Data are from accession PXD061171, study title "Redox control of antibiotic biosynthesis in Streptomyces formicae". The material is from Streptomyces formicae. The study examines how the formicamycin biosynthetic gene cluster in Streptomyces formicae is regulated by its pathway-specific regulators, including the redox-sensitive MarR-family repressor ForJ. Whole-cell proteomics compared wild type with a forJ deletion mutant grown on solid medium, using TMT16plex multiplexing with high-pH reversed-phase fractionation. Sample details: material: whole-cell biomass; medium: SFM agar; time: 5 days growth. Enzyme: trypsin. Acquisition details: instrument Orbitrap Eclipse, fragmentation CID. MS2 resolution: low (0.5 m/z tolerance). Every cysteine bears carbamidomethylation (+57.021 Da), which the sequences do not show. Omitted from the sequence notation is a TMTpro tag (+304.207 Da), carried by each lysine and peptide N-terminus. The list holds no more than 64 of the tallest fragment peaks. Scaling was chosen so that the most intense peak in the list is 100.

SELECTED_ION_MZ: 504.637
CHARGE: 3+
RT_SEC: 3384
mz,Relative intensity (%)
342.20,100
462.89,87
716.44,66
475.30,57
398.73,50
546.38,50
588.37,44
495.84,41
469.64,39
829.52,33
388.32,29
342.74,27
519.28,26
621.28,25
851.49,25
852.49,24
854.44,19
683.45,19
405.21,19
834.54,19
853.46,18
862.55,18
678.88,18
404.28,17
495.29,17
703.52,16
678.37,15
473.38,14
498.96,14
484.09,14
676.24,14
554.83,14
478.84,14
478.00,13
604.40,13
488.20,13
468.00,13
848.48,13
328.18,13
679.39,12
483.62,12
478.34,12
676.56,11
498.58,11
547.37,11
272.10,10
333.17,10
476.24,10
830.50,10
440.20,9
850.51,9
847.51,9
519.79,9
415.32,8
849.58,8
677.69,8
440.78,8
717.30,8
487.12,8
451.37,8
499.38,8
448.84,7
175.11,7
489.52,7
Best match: VAAHLQLATQR, probability 0.99
PTMs: only the fixed ones | Monoisotopic mass: 1510.8905 Da | Matched intensity: 49% | Species: Streptomyces formicae | Cleavage: one end was not made by the enzyme | Order not fixed by the main ion series: V1-A3, L7-Q10
What each peak is: 342.20 b4(2+); 462.89 b6(2+); 716.44 y6; 475.30 y4 or b2; 398.73 b5(2+); 546.38 b3; 588.37 y5; 829.52 y7; 519.28 y9(2+) or b7(2+); 683.45 b4; 404.28 y3 or b1; 498.96 prec-18(3+); 484.09 y8(2+); 554.83 y10(2+) or b8(2+); 547.37 b3+i; 830.50 y7+i; 415.32 y7(2+); 717.30 y6+i; 175.11 y1